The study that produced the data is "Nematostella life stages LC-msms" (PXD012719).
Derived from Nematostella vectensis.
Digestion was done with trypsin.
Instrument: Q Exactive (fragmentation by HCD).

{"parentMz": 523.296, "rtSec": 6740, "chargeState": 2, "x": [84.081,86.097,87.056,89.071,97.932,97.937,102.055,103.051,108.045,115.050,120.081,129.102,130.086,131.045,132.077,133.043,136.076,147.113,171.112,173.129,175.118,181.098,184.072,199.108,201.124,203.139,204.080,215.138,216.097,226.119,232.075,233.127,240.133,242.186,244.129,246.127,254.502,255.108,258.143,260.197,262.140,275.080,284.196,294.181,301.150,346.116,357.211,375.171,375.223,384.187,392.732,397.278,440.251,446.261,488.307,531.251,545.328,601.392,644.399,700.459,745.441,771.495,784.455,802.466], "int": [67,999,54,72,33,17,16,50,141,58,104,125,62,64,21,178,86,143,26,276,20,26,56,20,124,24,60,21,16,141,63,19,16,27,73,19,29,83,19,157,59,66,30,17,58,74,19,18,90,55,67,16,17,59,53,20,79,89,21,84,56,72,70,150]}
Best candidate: [Carbamyl]-SLGTVVADLK - 85%
Modified residues: carbamylation on the N-terminus; Calculated mass: 1044.5815 Da; Share of listed intensity explained: 63%; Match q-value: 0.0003; Measured neutral mass: 1044.577 Da; Stretches of unproven order: none
Explained peaks: 84.081 -> K-NH3 immonium | 86.097 -> L/I immonium | 103.051 -> a1 | 129.102 -> y1-H2O | 130.086 -> y1-NH3 | 131.045 -> b1 | 147.113 -> y1 | 171.112 -> internal LG | 173.129 -> internal TV-CO | 201.124 -> internal TV | 226.119 -> b2-H2O | 240.133 -> internal GTV-H2O | 242.186 -> y2-H2O | 244.129 -> b2 | 258.143 -> internal GTV | 260.197 -> y2 | 301.150 -> b3 | 357.211 -> y3-H2O | 375.223 -> y3 | 384.187 -> b4-H2O | 392.732 -> y8-H2O^2 | 446.261 -> y4 | 545.328 -> y5 | 644.399 -> y6 | 745.441 -> y7 | 784.455 -> y8-H2O | 802.466 -> y8